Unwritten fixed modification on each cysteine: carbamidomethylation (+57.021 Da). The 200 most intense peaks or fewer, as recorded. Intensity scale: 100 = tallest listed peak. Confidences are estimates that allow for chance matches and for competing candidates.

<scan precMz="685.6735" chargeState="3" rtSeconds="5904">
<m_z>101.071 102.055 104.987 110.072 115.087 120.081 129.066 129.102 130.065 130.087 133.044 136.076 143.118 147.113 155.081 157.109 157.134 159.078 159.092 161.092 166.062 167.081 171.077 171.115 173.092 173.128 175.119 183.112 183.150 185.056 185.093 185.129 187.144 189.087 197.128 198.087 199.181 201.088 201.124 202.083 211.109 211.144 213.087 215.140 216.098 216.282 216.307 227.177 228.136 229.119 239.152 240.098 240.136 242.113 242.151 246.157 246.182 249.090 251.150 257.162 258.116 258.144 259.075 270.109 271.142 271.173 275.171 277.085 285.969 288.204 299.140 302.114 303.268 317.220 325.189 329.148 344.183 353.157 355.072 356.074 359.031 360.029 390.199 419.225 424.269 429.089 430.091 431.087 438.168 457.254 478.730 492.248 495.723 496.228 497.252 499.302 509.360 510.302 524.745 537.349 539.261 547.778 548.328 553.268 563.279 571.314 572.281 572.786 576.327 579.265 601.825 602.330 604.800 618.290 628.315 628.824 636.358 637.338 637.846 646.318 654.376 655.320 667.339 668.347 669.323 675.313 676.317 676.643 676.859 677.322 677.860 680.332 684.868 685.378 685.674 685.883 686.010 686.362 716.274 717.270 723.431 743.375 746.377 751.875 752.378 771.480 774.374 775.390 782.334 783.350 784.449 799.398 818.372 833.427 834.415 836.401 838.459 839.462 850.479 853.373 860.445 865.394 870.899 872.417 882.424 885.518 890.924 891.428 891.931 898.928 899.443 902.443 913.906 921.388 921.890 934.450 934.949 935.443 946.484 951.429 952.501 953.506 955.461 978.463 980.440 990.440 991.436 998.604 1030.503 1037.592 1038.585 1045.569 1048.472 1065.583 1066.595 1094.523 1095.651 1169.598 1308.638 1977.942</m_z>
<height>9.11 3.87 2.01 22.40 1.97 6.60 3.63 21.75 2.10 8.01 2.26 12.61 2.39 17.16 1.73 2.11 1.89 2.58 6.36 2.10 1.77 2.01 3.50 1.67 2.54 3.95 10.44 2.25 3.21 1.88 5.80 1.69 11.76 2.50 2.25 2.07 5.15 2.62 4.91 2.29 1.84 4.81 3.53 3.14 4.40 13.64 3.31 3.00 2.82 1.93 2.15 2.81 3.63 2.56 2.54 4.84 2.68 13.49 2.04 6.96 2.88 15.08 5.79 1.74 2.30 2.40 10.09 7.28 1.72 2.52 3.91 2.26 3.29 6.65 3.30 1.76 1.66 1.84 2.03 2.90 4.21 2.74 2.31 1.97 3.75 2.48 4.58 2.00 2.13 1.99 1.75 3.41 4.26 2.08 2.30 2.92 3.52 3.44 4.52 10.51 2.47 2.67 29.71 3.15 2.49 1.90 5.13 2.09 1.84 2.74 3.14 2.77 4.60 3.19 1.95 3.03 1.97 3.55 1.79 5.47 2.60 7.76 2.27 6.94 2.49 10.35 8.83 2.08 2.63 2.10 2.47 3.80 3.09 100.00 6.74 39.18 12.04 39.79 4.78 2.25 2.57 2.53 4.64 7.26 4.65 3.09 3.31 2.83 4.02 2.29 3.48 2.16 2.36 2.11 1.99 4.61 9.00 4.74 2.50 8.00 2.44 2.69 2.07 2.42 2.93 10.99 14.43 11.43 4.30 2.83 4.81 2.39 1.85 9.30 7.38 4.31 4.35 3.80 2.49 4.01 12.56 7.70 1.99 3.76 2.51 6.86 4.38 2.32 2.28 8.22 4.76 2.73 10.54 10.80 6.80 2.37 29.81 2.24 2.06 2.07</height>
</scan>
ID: RAPVIWDNIHANDYDQK - 99%
Precursor error: +0.8 ppm; Bond coverage: 12 of 16; Residues the ladder does not order: R1-V4, N12-D13
Explained peaks: Q immonium = 101.071, H immonium = 110.072, y1-H2O = 129.102, y1-NH3 = 130.087, Y immonium = 136.076, y1 = 147.113, W immonium = 159.092, y2-H2O = 257.162, y2-NH3 = 258.144, y2 = 275.171, y3 = 390.199, b4 = 424.269, y8++ = 495.723, y8++ M+1 = 496.228, b5 = 537.349, y4 = 553.268, b10++ = 601.825, b10++ M+1 = 602.330, b11-NH3++ = 628.824, b11++ = 637.338, p+++ = 685.674, p+++ M+1 = 686.010, b6 = 723.431, b13-NH3++ = 743.375, b13++ = 751.875, b13++ M+1 = 752.378, y6 = 782.334, b14++ = 833.427, b7 = 838.459, b7 M+1 = 839.462, y7 = 853.373, b15-NH3++ = 882.424, b15++ = 890.924, b15++ M+1 = 891.428, b15++ M+2 = 891.931, b8 = 952.501, b8 M+1 = 953.506, y8 = 990.440, y8 M+1 = 991.436, a9 = 1037.592, b9 = 1065.583, b9 M+1 = 1066.595

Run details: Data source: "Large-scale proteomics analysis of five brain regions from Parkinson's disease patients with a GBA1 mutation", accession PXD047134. Organism(s): Homo sapiens. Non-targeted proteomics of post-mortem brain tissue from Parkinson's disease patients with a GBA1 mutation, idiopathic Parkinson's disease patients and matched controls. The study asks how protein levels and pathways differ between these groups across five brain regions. Recorded for this sample: material: brain tissue; clinical group: control. The protease used was trypsin. The mass spectrometer used was Q Exactive HF, with HCD as the fragmentation method.